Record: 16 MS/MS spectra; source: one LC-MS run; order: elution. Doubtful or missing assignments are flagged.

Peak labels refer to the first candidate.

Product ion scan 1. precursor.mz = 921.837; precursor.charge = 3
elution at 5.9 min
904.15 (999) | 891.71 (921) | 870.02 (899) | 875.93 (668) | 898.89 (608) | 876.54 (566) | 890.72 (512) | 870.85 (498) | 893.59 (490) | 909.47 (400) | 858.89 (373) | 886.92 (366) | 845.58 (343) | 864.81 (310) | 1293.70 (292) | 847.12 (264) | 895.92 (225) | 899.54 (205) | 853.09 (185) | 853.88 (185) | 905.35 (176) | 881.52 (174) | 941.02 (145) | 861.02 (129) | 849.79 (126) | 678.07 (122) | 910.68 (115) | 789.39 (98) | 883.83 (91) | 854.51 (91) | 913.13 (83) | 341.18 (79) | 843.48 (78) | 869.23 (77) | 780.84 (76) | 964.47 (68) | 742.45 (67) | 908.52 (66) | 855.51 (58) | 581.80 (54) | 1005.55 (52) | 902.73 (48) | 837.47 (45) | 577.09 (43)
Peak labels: no ion series assigned
Assignment: no confident match

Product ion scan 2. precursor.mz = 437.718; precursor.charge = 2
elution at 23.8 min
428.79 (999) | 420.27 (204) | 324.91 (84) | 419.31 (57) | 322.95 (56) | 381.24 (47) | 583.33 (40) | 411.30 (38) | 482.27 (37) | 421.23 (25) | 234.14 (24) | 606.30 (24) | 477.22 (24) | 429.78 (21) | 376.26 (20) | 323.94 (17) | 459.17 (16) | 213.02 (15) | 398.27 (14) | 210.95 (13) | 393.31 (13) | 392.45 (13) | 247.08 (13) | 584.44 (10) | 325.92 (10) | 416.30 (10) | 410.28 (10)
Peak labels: 234.14 y2 +SK | 381.24 y3 +F | 482.27 y4 +T | 583.33 y5 +T | 477.22 b4-NH3 | 428.79 prec-H2O++ | 584.44 y5 isotope
Assignment: QYTTFSK
Probability correct: 75%
Other contenders: another sequence or form - 25%

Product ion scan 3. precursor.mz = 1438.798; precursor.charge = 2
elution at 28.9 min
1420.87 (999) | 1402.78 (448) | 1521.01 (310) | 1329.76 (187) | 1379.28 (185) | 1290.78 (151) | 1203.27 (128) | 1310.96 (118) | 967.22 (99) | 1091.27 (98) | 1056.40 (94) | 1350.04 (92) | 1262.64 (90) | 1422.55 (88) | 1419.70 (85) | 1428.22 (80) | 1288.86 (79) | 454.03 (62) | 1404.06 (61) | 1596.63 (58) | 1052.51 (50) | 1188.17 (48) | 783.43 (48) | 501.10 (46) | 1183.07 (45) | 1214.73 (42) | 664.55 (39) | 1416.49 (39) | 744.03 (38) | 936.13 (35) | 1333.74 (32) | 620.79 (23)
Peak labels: no ion series assigned
Assignment: unassigned

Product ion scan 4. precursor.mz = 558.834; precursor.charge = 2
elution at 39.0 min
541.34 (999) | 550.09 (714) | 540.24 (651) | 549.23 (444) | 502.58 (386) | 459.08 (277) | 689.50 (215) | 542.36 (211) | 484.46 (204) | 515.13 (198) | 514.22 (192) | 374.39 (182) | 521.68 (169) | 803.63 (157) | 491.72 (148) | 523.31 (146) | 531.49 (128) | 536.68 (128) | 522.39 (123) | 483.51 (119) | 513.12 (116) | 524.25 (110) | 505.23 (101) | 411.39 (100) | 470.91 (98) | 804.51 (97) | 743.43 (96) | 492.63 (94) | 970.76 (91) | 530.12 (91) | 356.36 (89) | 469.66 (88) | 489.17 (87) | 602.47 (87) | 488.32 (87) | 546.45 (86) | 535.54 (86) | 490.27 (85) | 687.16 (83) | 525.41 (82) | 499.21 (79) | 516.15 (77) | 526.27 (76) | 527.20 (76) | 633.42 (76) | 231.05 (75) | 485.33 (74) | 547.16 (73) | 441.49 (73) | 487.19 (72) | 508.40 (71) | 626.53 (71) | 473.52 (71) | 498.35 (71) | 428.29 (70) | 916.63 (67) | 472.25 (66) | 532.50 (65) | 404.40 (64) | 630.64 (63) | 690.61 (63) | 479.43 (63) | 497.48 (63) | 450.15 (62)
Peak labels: 374.39 y3 +KVK | 489.17 y4 +D | 602.47 y5 +I | 689.50 y6 +S | 803.63 y7 +N | 916.63 y8 +L | 459.08 y8++ | 502.58 y9++ +S | 428.29 b4 | 743.43 b7 +SID | 970.76 b9 +KV | 356.36 y3-H2O | 411.39 b4-NH3 | 497.48 b5-H2O | 498.35 b5-NH3 | 550.09 prec-H2O++ | 690.61 y6 isotope | 804.51 y7 isotope
Assignment: ISLNSIDKVK
Probability correct: 98%
Modifications: none | Calculated monoisotopic mass: 1115.6550 Da | Explained intensity: 31% | Bond coverage: 8 of 9 | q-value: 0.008

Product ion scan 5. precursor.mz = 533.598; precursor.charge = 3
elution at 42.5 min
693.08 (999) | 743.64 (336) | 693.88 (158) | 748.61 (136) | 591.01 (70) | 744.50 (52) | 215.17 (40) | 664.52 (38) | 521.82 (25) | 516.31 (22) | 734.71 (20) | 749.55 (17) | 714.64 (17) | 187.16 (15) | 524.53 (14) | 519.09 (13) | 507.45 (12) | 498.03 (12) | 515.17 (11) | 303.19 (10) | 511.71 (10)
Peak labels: 591.01 y10++ | 664.52 y11++ +F | 693.08 y12++ +G | 743.64 y13++ +T | 215.17 b2 +IT
Assignment: ITGFGEAQFTEDRK
Probability correct: 90%
Modifications: none | Calculated monoisotopic mass: 1597.7736 Da | Explained intensity: 73% | Bond coverage: 4 of 13 | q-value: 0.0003

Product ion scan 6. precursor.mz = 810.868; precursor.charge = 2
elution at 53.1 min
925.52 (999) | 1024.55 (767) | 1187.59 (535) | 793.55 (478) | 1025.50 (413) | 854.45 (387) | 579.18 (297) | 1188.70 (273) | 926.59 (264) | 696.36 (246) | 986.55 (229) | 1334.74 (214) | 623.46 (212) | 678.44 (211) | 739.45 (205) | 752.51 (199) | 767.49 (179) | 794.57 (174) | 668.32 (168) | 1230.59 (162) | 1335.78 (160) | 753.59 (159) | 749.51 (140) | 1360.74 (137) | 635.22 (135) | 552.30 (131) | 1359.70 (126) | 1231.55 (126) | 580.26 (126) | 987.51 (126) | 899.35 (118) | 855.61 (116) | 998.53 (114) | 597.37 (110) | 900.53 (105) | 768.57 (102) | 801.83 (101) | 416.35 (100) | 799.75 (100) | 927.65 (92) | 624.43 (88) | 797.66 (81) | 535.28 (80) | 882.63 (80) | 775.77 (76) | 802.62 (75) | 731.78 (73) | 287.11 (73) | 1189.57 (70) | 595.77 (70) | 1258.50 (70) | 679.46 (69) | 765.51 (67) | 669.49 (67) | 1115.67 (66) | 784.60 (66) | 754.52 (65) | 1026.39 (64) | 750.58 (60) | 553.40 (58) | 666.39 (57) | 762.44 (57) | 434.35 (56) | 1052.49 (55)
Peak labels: 624.43 y5 | 739.45 y6 +D | 854.45 y7 +D | 925.52 y8 +A | 1024.55 y9 +V | 1187.59 y10 +Y | 1334.74 y11 +F | 287.11 b4 | 434.35 b5 +F | 597.37 b6 +Y | 696.36 b7 +V | 767.49 b8 +A | 882.63 b9 +D | 1258.50 b12 +DNF | 416.35 b5-H2O | 678.44 b7-H2O | 749.51 b8-H2O | 1230.59 a12 | 801.83 prec-H2O++ | 679.46 b7-H2O isotope | 750.58 b8-H2O isotope | 768.57 b8 isotope | 855.61 y7 isotope | 926.59 y8 isotope | 1025.50 y9 isotope | 1188.70 y10 isotope | 1335.78 y11 isotope
Assignment: TGGAFYVADDNFDTK
Probability correct: 90%
Modifications: none | Calculated monoisotopic mass: 1619.7104 Da | Explained intensity: 58% | Bond coverage: 8 of 14 | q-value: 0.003

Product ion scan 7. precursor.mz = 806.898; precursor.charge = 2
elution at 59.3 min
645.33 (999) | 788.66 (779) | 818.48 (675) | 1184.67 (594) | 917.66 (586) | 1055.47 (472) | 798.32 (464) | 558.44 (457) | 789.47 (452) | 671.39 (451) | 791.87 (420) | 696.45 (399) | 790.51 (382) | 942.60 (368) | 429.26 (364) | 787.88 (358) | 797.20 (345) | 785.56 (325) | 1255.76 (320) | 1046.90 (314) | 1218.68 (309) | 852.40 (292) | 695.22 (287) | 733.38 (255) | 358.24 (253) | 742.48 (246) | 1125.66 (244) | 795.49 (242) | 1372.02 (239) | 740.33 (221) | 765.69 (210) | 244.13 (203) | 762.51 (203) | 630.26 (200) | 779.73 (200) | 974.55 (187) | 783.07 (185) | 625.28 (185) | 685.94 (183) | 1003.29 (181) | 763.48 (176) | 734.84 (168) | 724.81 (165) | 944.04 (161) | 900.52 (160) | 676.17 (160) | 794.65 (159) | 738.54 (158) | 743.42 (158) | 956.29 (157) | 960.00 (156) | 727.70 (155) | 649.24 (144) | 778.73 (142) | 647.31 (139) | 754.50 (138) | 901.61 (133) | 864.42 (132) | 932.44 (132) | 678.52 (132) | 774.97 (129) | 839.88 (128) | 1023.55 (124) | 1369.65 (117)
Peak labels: 244.13 y2 +PK | 358.24 y3 +N | 429.26 y4 +A | 558.44 y5 +E | 671.39 y6 +I | 818.48 y7 +M[Oxidation] | 917.66 y8 +V | 1046.90 y9 +E | 1218.68 y11 +GD | 645.33 y12++ +A | 695.22 y13++ +V | 696.45 b7 | 795.49 b8 +V | 942.60 b9 +M[Oxidation] | 1055.47 b10 +I | 1184.67 b11 +E | 1255.76 b12 +A | 1369.65 b13 +N | 900.52 y8-NH3 | 678.52 b7-H2O | 798.32 prec-H2O++
Assignment: [Gln->pyro-Glu]-QLVAGDEVM[Oxidation]IEANPK
Probability correct: 99%
Modifications: cyclisation to pyroglutamate on the N-terminus and oxidation on M9 | Calculated monoisotopic mass: 1611.7814 Da | Explained intensity: 46% | Bond coverage: 11 of 14 | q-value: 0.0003

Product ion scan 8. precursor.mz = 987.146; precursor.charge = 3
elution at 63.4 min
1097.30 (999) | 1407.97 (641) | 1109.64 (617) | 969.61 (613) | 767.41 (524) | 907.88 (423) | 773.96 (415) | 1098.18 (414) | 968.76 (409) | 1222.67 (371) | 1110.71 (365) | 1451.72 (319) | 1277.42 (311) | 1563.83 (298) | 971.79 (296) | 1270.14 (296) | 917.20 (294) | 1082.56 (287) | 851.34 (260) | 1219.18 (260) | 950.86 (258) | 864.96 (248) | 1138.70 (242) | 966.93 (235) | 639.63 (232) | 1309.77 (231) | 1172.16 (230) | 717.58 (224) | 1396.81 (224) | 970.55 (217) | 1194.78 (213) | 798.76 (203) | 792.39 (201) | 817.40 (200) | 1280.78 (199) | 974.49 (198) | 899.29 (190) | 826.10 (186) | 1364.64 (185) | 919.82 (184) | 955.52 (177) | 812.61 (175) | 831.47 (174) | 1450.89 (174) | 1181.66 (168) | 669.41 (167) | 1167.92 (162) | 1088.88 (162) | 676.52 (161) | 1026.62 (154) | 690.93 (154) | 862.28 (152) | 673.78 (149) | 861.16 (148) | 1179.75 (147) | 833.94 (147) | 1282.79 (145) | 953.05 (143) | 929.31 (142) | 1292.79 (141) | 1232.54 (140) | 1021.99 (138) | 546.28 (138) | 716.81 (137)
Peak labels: 767.41 y6 | 1109.64 y9 +DNI | 1222.67 y10 +I | 1309.77 y11 +S | 1396.81 y12 +S | 1194.78 y22++ | 1280.78 y24++ +TA | 1563.83 b17 | 1097.30 b23++ | 917.20 b20-H2O++ | 974.49 b21-H2O++ | 1292.79 b14 or y11-NH3 | 1110.71 y9 isotope
Assignment: LSGAATAINM[Oxidation]GSDSASISSIDNIQDTYIK
Probability correct: 90%
Modifications: oxidation on M10 | Calculated monoisotopic mass: 2958.4128 Da | Explained intensity: 28% | Bond coverage: 7 of 28 | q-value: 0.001

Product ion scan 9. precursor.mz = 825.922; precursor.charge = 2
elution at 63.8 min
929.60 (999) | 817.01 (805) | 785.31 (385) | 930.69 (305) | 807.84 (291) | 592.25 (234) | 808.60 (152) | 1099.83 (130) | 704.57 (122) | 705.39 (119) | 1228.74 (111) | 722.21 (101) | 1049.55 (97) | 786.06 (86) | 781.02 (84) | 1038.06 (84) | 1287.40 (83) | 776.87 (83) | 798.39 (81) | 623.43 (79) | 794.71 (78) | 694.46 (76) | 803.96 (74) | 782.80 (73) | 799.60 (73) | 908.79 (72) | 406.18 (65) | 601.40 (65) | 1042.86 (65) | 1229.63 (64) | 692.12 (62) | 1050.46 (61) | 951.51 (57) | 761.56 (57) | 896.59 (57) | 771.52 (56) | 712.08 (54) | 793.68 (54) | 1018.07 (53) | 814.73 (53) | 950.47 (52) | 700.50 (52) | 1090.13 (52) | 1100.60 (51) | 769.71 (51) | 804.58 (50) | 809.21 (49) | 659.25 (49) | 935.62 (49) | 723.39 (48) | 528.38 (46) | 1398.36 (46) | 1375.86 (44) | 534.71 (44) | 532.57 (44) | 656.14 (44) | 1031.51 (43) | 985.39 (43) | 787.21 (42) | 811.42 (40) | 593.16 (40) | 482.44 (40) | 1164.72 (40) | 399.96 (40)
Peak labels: 929.60 y9 | 1099.83 y11 +GL | 1228.74 y12 +E | 1375.86 y13 +M[Oxidation] | 722.21 b6 | 406.18 b3-NH3 | 592.25 b5-NH3 | 704.57 b6-H2O | 694.46 a6 | 817.01 prec-H2O++ | 593.16 b5-NH3 isotope | 723.39 b6 isotope | 930.69 y9 isotope | 1229.63 y12 isotope
Assignment: QFM[Oxidation]EGLPTSLIEAAK
Probability correct: 80%
Other contenders: another sequence or form - 20%

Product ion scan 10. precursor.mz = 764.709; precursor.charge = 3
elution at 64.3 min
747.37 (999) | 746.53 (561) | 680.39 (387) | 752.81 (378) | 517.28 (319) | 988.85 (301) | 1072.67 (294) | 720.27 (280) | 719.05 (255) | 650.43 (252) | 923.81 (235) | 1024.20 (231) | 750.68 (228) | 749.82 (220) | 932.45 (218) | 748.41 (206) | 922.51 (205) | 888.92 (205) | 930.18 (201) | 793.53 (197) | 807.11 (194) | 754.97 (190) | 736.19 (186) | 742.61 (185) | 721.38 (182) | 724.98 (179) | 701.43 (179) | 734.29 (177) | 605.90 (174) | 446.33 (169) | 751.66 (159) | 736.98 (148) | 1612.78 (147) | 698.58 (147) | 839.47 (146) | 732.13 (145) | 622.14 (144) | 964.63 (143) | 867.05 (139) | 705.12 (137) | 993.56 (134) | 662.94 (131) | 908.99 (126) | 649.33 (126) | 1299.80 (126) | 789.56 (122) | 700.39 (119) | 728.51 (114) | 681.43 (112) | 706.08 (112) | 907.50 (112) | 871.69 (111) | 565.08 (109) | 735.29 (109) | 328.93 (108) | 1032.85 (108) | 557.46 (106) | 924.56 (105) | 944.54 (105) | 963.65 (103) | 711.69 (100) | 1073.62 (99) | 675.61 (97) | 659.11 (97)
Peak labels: 446.33 y4 | 517.28 y5 +A | 680.39 y6 +Y | 793.53 y7 +I | 922.51 y8 +E | 993.56 y9 +A | 719.05 y14++ | 1299.80 b13 | 650.43 b13++ | 750.68 b15++ +AE | 1612.78 b16 +I | 807.11 b16++ | 888.92 b17++ +Y | 988.85 b19++ +AE | 839.47 b8-NH3 | 605.90 b12-H2O++ | 1024.20 b20++ or y20-H2O++ | 681.43 y6 isotope
Assignment: LNVTGEIEGNSNAAEIYAEAAR
Probability correct: 90%
Modifications: none | Calculated monoisotopic mass: 2291.1030 Da | Explained intensity: 31% | Bond coverage: 8 of 21 | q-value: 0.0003

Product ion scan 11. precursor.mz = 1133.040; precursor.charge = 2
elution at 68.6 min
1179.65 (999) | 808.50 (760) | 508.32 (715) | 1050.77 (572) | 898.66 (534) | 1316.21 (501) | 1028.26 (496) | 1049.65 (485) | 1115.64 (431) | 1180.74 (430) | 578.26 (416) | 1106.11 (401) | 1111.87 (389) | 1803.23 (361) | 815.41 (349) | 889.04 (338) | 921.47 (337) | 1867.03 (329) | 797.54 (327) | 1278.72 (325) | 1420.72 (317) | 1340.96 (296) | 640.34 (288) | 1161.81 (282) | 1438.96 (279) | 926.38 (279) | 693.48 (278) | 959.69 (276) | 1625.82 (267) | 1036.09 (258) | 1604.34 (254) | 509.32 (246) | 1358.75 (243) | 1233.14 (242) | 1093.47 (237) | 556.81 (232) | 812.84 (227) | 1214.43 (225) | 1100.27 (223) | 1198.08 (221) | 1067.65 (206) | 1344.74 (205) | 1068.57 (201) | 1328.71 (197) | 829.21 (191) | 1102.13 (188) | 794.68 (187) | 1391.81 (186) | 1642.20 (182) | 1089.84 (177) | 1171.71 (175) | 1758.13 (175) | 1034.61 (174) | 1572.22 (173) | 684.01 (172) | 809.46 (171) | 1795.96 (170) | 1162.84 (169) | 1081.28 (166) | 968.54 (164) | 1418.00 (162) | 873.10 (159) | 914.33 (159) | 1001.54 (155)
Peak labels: no ion series assigned
Assignment: unknown

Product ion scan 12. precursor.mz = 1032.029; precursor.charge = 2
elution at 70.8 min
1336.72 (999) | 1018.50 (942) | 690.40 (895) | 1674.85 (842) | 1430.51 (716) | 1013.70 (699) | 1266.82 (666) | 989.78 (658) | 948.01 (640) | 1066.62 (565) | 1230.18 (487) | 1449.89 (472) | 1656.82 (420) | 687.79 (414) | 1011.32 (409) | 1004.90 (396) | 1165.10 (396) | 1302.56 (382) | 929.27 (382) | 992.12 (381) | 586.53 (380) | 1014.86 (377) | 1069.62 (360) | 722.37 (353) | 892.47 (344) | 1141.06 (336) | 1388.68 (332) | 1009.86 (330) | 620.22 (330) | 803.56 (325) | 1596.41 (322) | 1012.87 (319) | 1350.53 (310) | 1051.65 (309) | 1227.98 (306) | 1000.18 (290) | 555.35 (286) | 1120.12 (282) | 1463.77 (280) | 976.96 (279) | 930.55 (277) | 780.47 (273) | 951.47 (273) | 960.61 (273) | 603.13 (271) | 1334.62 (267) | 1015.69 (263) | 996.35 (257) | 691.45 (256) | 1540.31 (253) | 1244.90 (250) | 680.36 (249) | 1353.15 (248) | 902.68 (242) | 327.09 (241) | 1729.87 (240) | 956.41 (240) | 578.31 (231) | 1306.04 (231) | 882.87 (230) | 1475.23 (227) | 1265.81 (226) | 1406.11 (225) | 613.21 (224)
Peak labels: 690.40 y6 | 803.56 y7 +I | 1265.81 y11 | 1336.72 y12 +A | 1449.89 y13 +I | 1674.85 b17 | 780.47 b9-H2O | 1656.82 b17-H2O | 691.45 y6 isotope
Assignment: ATTIAGVIADEM[Oxidation]AIGMINQK
Probability correct: 90%
Modifications: oxidation on M12 | Calculated monoisotopic mass: 2062.0439 Da | Explained intensity: 19% | Bond coverage: 6 of 19 | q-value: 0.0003

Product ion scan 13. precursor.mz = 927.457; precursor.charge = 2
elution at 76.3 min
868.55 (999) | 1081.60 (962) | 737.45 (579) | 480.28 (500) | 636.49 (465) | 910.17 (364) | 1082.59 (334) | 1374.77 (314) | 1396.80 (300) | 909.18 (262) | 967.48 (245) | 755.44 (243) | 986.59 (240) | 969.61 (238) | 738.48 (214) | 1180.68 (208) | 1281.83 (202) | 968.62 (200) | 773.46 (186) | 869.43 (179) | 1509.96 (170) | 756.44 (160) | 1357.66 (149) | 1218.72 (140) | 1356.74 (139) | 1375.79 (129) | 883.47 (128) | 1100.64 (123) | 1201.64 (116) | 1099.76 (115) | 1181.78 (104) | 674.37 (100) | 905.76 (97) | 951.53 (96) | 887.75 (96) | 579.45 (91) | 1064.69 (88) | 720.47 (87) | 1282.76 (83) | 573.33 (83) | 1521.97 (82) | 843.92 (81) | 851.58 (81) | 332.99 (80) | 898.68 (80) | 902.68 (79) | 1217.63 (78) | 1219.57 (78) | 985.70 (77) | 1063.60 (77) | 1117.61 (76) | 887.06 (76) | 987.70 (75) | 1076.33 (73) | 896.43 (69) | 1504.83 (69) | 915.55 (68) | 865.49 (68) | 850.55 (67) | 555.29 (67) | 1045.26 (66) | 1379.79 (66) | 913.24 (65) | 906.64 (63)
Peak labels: 480.28 y4 | 579.45 y5 +V | 636.49 y6 +G | 737.45 y7 +T | 868.55 y8 +M | 967.48 y9 +V | 1081.60 y10 +N | 1180.68 y11 +V | 1281.83 y12 +T | 1396.80 y13 +D | 1509.96 y14 +L | 573.33 b5 | 674.37 b6 +T | 773.46 b7 +V | 986.59 b9 +NV | 1117.61 b10 +M | 1218.72 b11 +T | 1374.77 b13 +GV | 1521.97 b14 +F | 720.47 y7-NH3 | 850.55 y8-H2O | 851.58 y8-NH3 | 1063.60 y10-H2O | 1064.69 y10-NH3 | 1379.79 y13-NH3 | 555.29 b5-H2O | 755.44 b7-H2O | 969.61 b9-NH3 | 1100.64 b10-NH3 | 1201.64 b11-NH3 | 1356.74 b13-H2O | 1357.66 b13-NH3 | 1504.83 b14-NH3 | 738.48 y7 isotope | 869.43 y8 isotope | 987.70 b9 isotope | 1082.59 y10 isotope | 1181.78 y11 isotope | 1219.57 b11 isotope | 1282.76 y12 isotope | 1375.79 b13 isotope
Assignment: NTELDTVNVMTGVFTGR
Probability correct: 99%
Modifications: none | Calculated monoisotopic mass: 1852.8989 Da | Explained intensity: 77% | Bond coverage: 12 of 16 | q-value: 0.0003

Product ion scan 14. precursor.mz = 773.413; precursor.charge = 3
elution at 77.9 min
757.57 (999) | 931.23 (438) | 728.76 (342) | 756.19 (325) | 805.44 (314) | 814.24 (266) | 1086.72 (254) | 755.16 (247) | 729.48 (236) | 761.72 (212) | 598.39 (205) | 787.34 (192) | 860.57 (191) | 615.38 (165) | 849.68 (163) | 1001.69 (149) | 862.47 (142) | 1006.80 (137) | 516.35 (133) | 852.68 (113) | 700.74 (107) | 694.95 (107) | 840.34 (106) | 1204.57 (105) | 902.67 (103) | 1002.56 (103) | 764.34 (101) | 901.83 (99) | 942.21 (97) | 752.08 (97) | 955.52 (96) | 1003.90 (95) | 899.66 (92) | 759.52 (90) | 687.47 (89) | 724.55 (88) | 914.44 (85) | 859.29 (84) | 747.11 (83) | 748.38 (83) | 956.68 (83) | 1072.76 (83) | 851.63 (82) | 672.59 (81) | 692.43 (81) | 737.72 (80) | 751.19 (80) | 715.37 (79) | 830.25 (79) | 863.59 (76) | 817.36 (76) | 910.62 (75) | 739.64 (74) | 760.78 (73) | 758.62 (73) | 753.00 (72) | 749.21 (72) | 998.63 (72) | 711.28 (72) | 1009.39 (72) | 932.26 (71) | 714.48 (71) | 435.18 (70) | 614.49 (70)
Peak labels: 910.62 y18++ | 598.39 b6 | 860.57 b8 +M[Oxidation]D | 931.23 b9 +A | 737.72 b15++ | 851.63 b17++ +VE | 728.76 b15-H2O++ or b15-NH3++ | 787.34 y16++ or b16++ | 914.44 b9-NH3 or y9-H2O | 1086.72 b22++ or y21-H2O++ | 932.26 b9 isotope
Assignment: GALKEVM[Oxidation]DALVADGSVELTAKGK
Probability correct: 35%
Other contenders: another sequence or form - 65%

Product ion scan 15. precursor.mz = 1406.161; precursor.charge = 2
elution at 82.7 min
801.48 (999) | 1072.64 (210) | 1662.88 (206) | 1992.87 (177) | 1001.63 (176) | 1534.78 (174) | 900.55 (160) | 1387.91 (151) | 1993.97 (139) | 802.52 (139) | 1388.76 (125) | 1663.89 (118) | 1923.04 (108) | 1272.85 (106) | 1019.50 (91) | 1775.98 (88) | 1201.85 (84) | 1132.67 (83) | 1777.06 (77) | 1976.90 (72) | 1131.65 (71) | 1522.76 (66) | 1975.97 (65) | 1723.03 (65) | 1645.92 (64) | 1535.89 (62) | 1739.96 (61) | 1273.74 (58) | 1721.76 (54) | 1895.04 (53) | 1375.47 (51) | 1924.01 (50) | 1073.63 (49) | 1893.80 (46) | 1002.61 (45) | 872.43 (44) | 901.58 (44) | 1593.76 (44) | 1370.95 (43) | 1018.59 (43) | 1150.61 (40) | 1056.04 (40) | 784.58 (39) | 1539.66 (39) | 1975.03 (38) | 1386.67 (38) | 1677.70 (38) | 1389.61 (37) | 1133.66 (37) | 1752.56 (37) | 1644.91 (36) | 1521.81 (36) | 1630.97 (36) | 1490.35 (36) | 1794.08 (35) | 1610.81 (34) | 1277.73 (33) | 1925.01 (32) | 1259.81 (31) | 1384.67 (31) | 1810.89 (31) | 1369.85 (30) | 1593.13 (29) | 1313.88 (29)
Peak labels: 801.48 y7 | 900.55 y8 +V | 1001.63 y9 +T | 1072.64 y10 +A | 1201.85 y11 +E | 1272.85 y12 +A | 1387.91 y13 +D | 1534.78 y14 +F | 1662.88 y15 +Q | 1775.98 y16 +I | 1923.04 y17 +F | 1277.73 b10 | 1539.66 b12 +FD | 1610.81 b13 +A | 1739.96 b14 +E | 1810.89 b15 +A | 1644.91 y15-H2O | 1645.92 y15-NH3 | 872.43 b7-NH3 | 1018.59 b8-H2O | 1019.50 b8-NH3 | 1131.65 b9-H2O | 1132.67 b9-NH3 | 1521.81 b12-H2O | 1522.76 b12-NH3 | 1593.76 b13-NH3 | 1721.76 b14-H2O | 1992.87 b17-H2O | 802.52 y7 isotope | 901.58 y8 isotope | 1002.61 y9 isotope | 1073.63 y10 isotope | 1133.66 b9-NH3 isotope | 1273.74 y12 isotope | 1388.76 y13 isotope | 1535.89 y14 isotope | 1663.89 y15 isotope | 1777.06 y16 isotope | 1924.01 y17 isotope
Assignment: QTEGFYYFIQFDAEATVPAELESR
Probability correct: 90%
Modifications: none | Calculated monoisotopic mass: 2810.3075 Da | Explained intensity: 79% | Bond coverage: 11 of 23 | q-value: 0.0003

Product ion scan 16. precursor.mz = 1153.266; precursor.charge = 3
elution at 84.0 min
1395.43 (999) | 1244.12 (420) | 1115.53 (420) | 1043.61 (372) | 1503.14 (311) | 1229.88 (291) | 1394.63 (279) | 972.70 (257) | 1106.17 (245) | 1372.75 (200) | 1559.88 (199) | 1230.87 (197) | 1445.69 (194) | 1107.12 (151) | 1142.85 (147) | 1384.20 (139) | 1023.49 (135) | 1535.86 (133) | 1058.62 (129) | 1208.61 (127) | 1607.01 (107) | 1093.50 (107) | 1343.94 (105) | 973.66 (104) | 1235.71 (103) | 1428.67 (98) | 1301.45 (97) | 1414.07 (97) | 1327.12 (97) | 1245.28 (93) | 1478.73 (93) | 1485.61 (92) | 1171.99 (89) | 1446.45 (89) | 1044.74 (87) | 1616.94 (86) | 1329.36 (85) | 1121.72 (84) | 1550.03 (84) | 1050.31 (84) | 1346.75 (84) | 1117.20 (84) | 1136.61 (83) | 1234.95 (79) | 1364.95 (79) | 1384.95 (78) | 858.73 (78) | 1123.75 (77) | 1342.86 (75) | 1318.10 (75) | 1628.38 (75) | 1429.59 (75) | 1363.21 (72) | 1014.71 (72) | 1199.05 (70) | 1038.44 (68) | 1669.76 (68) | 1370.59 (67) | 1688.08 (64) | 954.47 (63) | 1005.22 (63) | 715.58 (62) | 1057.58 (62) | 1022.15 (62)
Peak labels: no ion series assigned
Assignment: no confident match

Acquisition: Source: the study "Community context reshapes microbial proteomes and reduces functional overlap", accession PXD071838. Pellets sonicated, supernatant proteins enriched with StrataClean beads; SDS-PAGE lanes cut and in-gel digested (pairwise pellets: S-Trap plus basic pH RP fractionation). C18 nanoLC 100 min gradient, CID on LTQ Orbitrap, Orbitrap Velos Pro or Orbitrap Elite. Protease for the digest: trypsin. Precursors were fragmented using CID. The fragment scans are low resolution (about ±0.5 m/z).